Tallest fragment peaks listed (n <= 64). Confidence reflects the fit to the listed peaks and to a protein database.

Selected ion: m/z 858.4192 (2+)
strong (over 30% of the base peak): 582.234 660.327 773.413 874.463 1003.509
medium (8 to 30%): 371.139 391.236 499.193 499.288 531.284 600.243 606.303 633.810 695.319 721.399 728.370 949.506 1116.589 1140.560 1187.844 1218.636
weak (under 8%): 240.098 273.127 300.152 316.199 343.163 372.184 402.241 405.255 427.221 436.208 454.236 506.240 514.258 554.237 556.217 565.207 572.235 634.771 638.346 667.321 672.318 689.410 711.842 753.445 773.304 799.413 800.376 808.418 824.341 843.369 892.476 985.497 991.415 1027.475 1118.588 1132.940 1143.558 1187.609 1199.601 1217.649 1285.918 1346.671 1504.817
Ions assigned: 371.139 (b3), 402.241 (y3), 499.193 (b4), 514.258 (y4-NH3), 531.284 (y4), 582.234 (b5-H2O), 600.243 (b5), 660.327 (y5), 695.319 (b6-H2O), 728.370 (y12-H2O++), 773.413 (y6), 874.463 (y7), 985.497 (y8-H2O), 1003.509 (y8), 1116.589 (y9), 1217.649 (y10)
Top candidate: C[+39.9949]VQQTIETIEENIR
Certainty: 70%
Lower-ranked matches: none
Precursor neutral mass: 1714.824 Da

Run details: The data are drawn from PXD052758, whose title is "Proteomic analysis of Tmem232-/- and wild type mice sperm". Origin (species): Mus musculus. The protease here was trypsin. Which instrument? timsTOF Pro. Processing: isotope clusters collapsed and converted to charge 1; other peaks left as measured.